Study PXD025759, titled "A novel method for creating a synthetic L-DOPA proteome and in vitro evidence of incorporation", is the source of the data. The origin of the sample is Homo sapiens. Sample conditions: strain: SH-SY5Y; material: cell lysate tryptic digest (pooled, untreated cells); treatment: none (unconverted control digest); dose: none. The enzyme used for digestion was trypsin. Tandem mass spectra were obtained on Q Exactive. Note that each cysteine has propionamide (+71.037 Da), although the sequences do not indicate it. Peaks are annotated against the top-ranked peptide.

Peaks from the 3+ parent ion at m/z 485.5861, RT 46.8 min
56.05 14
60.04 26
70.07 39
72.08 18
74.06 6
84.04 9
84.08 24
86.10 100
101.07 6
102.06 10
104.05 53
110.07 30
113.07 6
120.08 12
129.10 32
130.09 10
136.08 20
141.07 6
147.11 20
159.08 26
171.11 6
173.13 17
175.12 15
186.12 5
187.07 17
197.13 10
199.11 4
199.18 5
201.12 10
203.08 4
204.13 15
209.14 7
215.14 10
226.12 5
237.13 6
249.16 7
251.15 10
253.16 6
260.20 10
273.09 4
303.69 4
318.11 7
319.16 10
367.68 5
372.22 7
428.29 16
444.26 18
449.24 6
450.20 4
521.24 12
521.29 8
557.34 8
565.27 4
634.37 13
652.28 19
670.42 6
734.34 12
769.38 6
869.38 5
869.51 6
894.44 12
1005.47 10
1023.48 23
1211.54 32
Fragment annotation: imm(S) = 60.04, imm(P) = 70.07, imm(V) = 72.08, y1^2 = 74.06, imm(K-NH3) = 84.08, imm(L/I) = 86.10, imm(H) = 110.07, y1-H2O = 129.10, y1-NH3 = 130.09, y1 = 147.11, b2 = 251.15, y6^2 = 367.68, b6 = 634.37, y6 = 734.34
What it could be:
1. LHVGNISPTCTNK (0.90)
Modified residues: only the fixed ones; Molecular formula: C61H103N19O20S; Theoretical neutral mass: 1453.7347 Da; Mass error: +1.2 ppm; Share of listed intensity explained: 39%; Protein's organism: Homo sapiens; Neutral mass: 1453.736 Da; Order not shown by the fragments: L1-H2, V3-I6, P8-N12